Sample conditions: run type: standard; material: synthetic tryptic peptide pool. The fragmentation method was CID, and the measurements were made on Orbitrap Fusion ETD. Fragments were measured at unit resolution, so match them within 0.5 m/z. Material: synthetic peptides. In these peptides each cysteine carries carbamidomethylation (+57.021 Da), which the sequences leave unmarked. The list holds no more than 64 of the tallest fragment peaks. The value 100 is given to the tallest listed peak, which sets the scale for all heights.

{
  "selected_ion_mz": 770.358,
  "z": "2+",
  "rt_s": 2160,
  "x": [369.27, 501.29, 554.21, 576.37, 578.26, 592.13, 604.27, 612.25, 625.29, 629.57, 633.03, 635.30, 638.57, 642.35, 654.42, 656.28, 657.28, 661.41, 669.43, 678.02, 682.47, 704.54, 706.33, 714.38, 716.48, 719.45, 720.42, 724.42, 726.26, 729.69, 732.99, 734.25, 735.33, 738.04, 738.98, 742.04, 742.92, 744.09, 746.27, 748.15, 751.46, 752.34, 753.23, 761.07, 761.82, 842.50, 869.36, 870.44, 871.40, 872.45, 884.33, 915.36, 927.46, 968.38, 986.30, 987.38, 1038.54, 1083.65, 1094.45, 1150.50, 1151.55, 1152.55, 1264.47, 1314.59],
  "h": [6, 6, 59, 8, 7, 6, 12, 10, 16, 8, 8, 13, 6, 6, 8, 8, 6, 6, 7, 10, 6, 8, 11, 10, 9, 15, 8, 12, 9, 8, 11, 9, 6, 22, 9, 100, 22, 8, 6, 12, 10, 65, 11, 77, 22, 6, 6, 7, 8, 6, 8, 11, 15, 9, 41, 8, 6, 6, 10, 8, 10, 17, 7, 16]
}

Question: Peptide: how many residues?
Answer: A total of 15 residues.

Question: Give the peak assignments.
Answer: 554.21 is y(5) | 625.29 is y(6) | 724.42 is y(7) | 884.33 is y(8) | 742.04 is y(14)²⁺ | 656.28 is b(7) | 915.36 is b(9) | 986.30 is b(10) | 732.99 is y(14)-H2O²⁺ | 968.38 is b(10)-H2O | 1152.55 is b(12)-H2O | 706.33 is y(7)-H2O or y(13)²⁺ | 761.07 is precursor-H2O²⁺ | 987.38 is b(10) 13C

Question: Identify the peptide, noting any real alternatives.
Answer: GADIDALCVAPSHVD (very strong)

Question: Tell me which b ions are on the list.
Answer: b7, b9 and b10.

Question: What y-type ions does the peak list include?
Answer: y5, y6, y7, y8 and y14.

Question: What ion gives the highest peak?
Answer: m/z 742.04 is assigned as y(14)²⁺, that is, the last 14 residues (ADIDALCVAPSHVD), charge 2+.